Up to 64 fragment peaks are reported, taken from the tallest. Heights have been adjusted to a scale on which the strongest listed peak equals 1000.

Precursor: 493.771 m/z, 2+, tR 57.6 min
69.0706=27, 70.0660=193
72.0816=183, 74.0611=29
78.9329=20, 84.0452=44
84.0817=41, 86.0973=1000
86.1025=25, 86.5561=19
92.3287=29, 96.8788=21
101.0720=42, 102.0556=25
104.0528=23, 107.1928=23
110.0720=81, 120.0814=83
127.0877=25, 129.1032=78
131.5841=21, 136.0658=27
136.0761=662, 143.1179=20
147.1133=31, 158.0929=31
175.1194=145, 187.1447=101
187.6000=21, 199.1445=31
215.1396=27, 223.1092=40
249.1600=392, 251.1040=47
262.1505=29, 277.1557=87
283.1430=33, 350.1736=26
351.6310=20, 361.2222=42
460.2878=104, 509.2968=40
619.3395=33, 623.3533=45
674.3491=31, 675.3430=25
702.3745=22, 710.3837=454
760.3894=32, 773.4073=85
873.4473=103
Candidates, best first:
1) IYSYVVSR	very strong
Modifications: none | Monoisotopic mass: 985.5233 Da | Explained intensity: 71% | Bonds covered: 7 of 7 | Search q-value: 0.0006 | Order not shown by the fragments: none
Peak labels:
m/z 72.0816: Imm-V
m/z 86.0973: Imm-L/I
m/z 136.0761: Imm-Y
m/z 158.0929: y1-NH3
m/z 175.1194: y1
m/z 199.1445: internal VV
m/z 223.1092: internal YS-CO
m/z 249.1600: a2
m/z 251.1040: internal YS
m/z 262.1505: y2
m/z 277.1557: b2
m/z 350.1736: internal SYV
m/z 361.2222: y3
m/z 460.2878: y4
m/z 623.3533: y5
m/z 710.3837: y6
m/z 873.4473: y7

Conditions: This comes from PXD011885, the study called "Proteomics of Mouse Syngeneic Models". The sample is from Mus musculus. enzyme=trypsin. Acquisition: HCD on Q Exactive.